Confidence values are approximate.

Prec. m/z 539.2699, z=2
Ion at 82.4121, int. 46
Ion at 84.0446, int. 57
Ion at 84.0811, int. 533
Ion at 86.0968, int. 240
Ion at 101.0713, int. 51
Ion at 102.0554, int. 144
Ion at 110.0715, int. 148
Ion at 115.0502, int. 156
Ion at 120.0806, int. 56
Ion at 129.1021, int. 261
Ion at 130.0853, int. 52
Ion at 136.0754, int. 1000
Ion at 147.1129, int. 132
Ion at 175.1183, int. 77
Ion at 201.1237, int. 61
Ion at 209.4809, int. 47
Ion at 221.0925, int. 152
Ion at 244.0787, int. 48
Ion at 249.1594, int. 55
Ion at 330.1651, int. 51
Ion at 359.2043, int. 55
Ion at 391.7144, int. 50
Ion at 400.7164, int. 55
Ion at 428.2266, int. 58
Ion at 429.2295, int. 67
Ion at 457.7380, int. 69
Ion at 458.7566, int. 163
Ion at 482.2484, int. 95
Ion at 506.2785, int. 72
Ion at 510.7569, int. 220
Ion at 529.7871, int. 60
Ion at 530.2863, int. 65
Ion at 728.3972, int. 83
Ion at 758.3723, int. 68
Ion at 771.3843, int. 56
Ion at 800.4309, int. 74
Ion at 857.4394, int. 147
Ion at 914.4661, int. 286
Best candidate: YGEK[GG]RPVD
Posterior probability: 95%
PTMs: a diglycine remnant of ubiquitin on K4 | Chemical formula: C46H72N14O16 | Calculated monoisotopic mass: 1076.5251 Da | Mass error: +0.2 ppm | Bond coverage: 4 of 7 | Organism: Mus musculus | Measured neutral mass: 1076.525 Da | Stretches of unproven order: K4-R5, P6-D8
Annotated peaks:
330.1651  y3 +PVD
728.3972  y5 +K[GG]R
857.4394  y6 +E
429.2295  y6 2+
914.4661  y7 +G
457.7380  y7 2+
221.0925  b2 +YG
84.0446  immonium E-H2O
102.0554  immonium E
136.0754  immonium Y

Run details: Source species: Mus musculus. The sample: material: macrophages; treatment: vehicle (PBS); extract: K-ε-GG ubiquitin remnant peptide enrichment. Proteolysis: trypsin. Recorded with HCD fragmentation (instrument: Q Exactive).